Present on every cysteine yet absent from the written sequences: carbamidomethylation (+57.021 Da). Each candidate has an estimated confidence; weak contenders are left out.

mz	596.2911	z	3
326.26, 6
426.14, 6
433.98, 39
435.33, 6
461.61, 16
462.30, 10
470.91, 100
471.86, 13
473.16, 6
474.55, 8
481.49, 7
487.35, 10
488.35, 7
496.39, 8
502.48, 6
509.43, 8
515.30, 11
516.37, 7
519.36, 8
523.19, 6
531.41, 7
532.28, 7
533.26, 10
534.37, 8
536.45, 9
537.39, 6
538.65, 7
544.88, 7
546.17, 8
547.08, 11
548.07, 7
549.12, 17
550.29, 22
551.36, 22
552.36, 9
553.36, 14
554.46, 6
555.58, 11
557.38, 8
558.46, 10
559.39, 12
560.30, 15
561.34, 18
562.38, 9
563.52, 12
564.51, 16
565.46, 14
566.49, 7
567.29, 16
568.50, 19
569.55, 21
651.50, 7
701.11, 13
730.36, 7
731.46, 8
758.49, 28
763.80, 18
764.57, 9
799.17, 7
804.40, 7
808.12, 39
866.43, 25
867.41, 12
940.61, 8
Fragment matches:
* 433.98 = y8(2+)
* 808.12 = y15(2+)
* 758.49 = y14(2+)
* 866.43 = y8
* 550.29 = y5-NH3
* 567.29 = y5
* 560.30 = b11(2+)
* 701.11 = y13(2+)
* 867.41 = y8 M+1
* 531.41 = b6
* 804.40 = b8-H2O
* 426.14 = b5-H2O
Peptide call: ATVDGSQYVPTTPGHEK
Estimated confidence: good
Other contenders: none
Modified residues: none | Precursor mass error: -1.0 ppm | Species: Trypanosoma cruzi | Neutral mass: 1785.851 Da | Order taken from the database: A1-T2, G5-S6, Q7-V9, P10-T11, P13-K17

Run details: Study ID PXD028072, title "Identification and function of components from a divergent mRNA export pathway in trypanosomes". The sample under study is from Trypanosoma cruzi Dm28c. The study looks for protein interactors of the mRNA export factors TcSub2 and TceIF4AIII in Trypanosoma cruzi, to find new parts of the trypanosome mRNA maturation and export machinery. Each bait purification is paired with a wild-type control purification. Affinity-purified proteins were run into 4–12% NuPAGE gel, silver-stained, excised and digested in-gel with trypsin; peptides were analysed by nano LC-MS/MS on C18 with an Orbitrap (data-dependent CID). Recorded for this sample: strain: Dm28c; genotype: wild type. Enzyme used for proteolysis: trypsin. Which instrument? LTQ Orbitrap XL ETD. Expect fragment mass errors of up to 0.5 m/z.